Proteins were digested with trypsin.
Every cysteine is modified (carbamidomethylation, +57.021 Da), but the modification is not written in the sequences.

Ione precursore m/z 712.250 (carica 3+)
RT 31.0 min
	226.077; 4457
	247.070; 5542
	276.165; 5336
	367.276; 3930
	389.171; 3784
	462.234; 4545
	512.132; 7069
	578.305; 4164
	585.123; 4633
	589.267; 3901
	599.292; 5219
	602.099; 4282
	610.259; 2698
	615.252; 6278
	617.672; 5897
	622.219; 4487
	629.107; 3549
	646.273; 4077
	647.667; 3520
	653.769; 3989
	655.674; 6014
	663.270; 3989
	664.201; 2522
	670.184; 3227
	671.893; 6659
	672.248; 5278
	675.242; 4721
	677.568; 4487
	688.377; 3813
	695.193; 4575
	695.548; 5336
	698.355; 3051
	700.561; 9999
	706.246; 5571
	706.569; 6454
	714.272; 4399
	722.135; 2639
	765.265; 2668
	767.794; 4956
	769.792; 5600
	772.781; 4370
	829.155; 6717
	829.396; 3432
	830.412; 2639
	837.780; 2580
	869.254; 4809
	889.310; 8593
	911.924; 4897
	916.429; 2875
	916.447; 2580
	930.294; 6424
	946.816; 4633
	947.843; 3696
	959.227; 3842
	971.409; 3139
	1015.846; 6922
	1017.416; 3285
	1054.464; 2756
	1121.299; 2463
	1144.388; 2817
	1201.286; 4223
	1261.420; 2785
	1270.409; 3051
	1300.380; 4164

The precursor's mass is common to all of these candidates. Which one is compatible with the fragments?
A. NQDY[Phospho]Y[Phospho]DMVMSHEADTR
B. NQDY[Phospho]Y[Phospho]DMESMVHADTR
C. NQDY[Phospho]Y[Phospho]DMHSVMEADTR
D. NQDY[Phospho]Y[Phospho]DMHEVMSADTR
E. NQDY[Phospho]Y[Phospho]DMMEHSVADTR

Pick B, NQDY[Phospho]Y[Phospho]DMESMVHADTR.

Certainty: 0.99
Peak assignments: 276.165 y2, 462.234 y4, 599.292 y5, 602.099 internal DY[Phospho]Y[Phospho], 646.273 y11++, 698.355 y6, 706.246 p-H2O+++, 706.569 p-NH3+++, 767.794 y12++, 829.396 y7, 889.310 y13++, 916.429 y8, 930.294 b14++, 946.816 y14++, 959.227 b6, 1201.286 b8-H2O